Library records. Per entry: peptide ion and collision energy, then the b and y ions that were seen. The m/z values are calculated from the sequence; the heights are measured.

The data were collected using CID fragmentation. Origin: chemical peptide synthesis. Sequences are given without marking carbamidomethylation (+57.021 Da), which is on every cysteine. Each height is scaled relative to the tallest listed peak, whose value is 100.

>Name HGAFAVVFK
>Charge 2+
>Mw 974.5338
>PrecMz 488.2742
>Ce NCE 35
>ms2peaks
147.113(9) y1
195.088(31) b2
207.100(1) b4^2
266.125(12) b3
282.181(1) y5^2
292.153(1) b6^2
294.181(61) y2
341.687(4) b7^2
391.234(1) y7^2
393.250(21) y3
413.193(8) b4
415.221(1) b8^2
484.230(1) b5
492.318(2) y4
563.355(11) y5
583.299(57) b6
682.367(100) b7
710.424(32) y6
781.461(44) y7
829.436(36) b8
838.482(91) y8

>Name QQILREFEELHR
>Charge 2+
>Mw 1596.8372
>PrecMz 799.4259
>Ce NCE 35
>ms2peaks
257.124(3) b2
312.178(9) y2
370.208(21) b3
425.262(54) y3
458.256(5) b7^2
480.233(29) y7^2
483.293(11) b4
554.305(100) y4
587.299(12) b9^2
639.394(9) b5
643.841(14) b10^2
671.367(47) y10^2
683.347(28) y5
712.370(24) b11^2
735.397(82) y11^2
768.436(61) b6
830.416(26) y6
915.505(9) b7
959.458(14) y7
1044.547(58) b8
1173.590(56) b9
1228.643(2) y9
1286.674(19) b10
1423.733(65) b11

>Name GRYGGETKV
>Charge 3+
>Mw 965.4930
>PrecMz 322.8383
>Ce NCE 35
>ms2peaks
118.086(5) y1
123.594(1) y2^2
174.118(4) y3^2
189.100(1) b3^2
214.130(13) b2
217.611(11) b4^2
238.639(9) y4^2
246.122(74) b5^2
246.181(74) y2
267.150(21) y5^2
295.661(16) y6^2
310.643(95) b6^2
347.229(100) y3
361.167(4) b7^2
377.193(21) y7^2
377.193(21) b3
425.214(21) b8^2
434.215(37) b4
455.243(2) y8^2
476.271(27) y4
491.236(18) b5
533.293(10) y5
590.314(1) y6
620.279(2) b6
721.326(1) b7

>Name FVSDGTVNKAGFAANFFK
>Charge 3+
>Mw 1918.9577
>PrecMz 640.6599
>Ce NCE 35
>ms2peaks
221.128(1) y3^2
247.144(6) b2
278.150(1) y4^2
294.181(1) y2
334.176(1) b3
349.187(1) y6^2
422.721(2) y7^2
441.250(1) y3
449.203(1) b4
451.232(1) y8^2
474.743(1) b9^2
486.751(1) y9^2
506.225(1) b5
510.261(2) b10^2
538.772(1) b11^2
550.798(1) y10^2
555.293(4) y4
607.272(3) b6
607.819(3) y11^2
612.306(4) b12^2
626.330(8) y5
647.825(1) b13^2
657.354(2) y12^2
697.367(7) y6
706.341(1) b7
707.878(2) y13^2
736.388(10) y14^2
740.365(1) b15^2
793.902(7) y15^2
813.899(1) b16^2
820.384(1) b8
837.418(100) y16^2
844.435(2) y7
886.952(4) y17^2
887.433(4) b17^2
901.457(5) y8
948.479(1) b9
972.494(1) y9
1019.516(1) b10
1076.537(1) b11
1100.589(1) y10
1214.632(1) y11
1223.605(1) b12

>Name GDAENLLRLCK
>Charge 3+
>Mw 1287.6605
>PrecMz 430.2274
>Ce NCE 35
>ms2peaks
147.113(1) y1
173.056(15) b2
244.093(5) b3
288.668(8) y4^2
307.143(1) y2
345.210(15) y5^2
373.135(19) b4
401.752(10) y6^2
420.228(10) y3
435.227(1) b8^2
458.773(70) y7^2
491.769(1) b9^2
523.295(41) y8^2
558.813(100) y9^2
571.785(3) b10^2
576.329(4) y4
600.262(1) b6
616.327(3) y10^2
689.413(1) y5
713.346(2) b7
802.497(1) y6